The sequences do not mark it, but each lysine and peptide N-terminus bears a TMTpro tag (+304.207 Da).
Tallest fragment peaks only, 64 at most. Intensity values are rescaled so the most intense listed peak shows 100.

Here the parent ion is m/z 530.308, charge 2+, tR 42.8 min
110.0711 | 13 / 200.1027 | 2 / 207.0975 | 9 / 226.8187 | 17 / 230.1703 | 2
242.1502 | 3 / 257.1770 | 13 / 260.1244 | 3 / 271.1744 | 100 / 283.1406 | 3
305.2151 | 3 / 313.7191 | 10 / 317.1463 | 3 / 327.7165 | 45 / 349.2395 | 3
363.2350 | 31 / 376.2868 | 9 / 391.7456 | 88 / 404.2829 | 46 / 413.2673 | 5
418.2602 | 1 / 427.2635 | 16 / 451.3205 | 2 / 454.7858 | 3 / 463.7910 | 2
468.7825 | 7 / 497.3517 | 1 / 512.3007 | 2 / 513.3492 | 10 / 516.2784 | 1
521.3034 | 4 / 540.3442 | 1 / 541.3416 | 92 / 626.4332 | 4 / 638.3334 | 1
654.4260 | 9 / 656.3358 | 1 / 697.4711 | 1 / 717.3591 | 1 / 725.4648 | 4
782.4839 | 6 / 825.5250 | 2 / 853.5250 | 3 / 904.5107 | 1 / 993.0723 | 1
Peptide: VHLAGATS
Assignment confidence: confident
Next best: nothing close
Mods: only the fixed ones; Elemental formula: C40[13C]7H79N11[15N]2O14; Calculated mass: 1058.6045 Da; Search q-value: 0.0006; Neutral mass: 1058.601 Da
Matched peaks: 207.0975: y2 +TS; 656.3358: y7; 404.2829: b1 +V; 541.3416: b2 +H; 654.4260: b3 +L; 725.4648: b4 +A; 363.2350: b4^2+; 782.4839: b5 +G; 391.7456: b5^2+; 853.5250: b6 +A; 427.2635: b6^2+; 260.1244: y3-H2O; 317.1463: y4-H2O; 418.2602: b6-H2O^2+; 468.7825: b7-H2O^2+; 376.2868: a1; 513.3492: a2; 626.4332: a3; 697.4711: a4; 825.5250: a6; 521.3034: prec-H2O^2+; 200.1027: internal AGA; 242.1502: internal LAG; 110.0711: immonium H; 305.2151: whole tag

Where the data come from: Protease for the digest: trypsin. The instrument was Orbitrap Fusion Lumos.